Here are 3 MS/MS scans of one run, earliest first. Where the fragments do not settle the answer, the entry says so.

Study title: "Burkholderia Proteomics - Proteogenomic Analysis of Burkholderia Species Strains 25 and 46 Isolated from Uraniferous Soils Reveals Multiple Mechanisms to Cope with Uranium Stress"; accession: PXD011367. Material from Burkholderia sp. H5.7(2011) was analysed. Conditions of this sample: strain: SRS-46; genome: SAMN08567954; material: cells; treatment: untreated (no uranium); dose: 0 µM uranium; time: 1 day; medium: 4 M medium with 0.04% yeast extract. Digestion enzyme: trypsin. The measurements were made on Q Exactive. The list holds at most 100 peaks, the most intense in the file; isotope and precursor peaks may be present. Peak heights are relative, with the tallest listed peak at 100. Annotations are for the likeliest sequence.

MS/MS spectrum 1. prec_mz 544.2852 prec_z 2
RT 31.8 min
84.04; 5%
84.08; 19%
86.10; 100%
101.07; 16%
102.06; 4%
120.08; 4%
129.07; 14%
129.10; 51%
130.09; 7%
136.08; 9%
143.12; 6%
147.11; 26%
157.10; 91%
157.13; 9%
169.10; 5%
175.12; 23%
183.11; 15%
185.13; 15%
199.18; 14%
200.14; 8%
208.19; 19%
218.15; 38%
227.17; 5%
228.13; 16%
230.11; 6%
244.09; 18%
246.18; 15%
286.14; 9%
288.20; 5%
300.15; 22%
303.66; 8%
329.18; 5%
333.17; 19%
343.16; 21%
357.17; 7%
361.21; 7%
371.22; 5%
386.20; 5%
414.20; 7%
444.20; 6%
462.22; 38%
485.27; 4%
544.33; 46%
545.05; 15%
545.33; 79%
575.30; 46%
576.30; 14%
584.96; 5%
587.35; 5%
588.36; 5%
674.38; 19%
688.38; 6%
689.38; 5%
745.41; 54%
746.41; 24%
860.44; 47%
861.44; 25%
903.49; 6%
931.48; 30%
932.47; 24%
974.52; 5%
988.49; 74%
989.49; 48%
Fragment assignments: no assignments
ID: no confident match

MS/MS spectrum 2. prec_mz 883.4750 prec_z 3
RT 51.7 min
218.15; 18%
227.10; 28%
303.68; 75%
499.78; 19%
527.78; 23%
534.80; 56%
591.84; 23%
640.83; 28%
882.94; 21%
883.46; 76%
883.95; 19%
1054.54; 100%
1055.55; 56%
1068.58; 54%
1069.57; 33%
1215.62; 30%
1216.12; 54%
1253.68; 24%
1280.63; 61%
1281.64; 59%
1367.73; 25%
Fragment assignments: y2 (218.15) | y9 (1054.54) | y9^2+ (527.78) | y11 (1280.63) | y11^2+ (640.83) | b10 (1068.58) | b10^2+ (534.80) | b13 (1367.73) | b22^2+ (1215.62) | internal PE (227.10) | y9 13C (1055.55) | b10 13C (1069.57) | b22^2+ 13C (1216.12) | y11 13C (1281.64)
ID: TMGDRPLILALAN[+0.9840]PEPEIRPEDAK as its M+1 isotope
How sure: weak
Also possible: -

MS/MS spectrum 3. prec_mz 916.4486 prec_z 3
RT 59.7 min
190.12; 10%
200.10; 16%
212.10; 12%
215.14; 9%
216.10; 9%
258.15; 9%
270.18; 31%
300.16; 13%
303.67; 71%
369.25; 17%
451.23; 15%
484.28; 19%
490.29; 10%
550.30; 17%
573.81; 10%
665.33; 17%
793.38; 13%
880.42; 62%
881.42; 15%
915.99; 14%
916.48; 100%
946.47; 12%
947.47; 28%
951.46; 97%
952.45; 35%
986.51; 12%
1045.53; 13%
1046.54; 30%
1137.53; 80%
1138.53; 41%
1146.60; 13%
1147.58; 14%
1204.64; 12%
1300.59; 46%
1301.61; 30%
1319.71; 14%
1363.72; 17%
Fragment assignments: y3 (451.23) | y4 (550.30) | y5 (665.33) | y6 (793.38) | y7 (880.42) | y8 (951.46) | y9 (1137.53) | y10 (1300.59) | b5 (484.28) | internal AQ (200.10) | internal LT (215.14) | internal SQ (216.10) | internal IDA (300.16) | y7 13C (881.42) | y9 13C (1138.53)
ID: ALIDALTAGSDAFAQYWASQDVFER as its M+2 isotope
How sure: strong
Also possible: -